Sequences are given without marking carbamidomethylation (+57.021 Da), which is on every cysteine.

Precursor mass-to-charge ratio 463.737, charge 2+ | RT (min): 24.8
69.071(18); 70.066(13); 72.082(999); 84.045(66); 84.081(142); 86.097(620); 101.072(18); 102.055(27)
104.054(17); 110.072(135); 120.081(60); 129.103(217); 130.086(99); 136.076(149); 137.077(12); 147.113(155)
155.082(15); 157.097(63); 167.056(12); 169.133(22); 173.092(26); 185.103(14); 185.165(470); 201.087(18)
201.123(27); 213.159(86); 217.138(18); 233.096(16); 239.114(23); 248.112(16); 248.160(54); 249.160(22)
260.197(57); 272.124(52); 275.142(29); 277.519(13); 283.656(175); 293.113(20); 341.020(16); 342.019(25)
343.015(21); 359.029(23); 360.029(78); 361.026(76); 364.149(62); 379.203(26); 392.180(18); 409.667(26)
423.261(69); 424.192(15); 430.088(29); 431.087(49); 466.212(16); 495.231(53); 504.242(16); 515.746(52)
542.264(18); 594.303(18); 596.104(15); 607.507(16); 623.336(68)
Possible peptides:
* VGDIYMTK | firm
Modifications: none
Chemical formula: C41H67N9O13S
Monoisotopic mass: 925.4579 Da
Cleavages seen: 6 of 7
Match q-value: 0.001
Observed mass: 925.459 Da
Order not shown by the fragments: V1-G2
Assigned peaks: Imm-V 72.082; Imm-K-NH3 84.081; Imm-L/I 86.097; Imm-M 104.054; a2+ 129.103; y1-NH3+ 130.086; Imm-Y 136.076; Imm-Y isotope 137.077; y1+ 147.113; b2+ 157.097; int(MT) 233.096; y2+ 248.160; b3+ 272.124; y3+ 379.203; int(DIY) 392.180; y4+ 542.264

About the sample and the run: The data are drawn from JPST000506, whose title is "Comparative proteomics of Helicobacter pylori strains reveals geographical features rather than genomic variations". Cleaved with trypsin.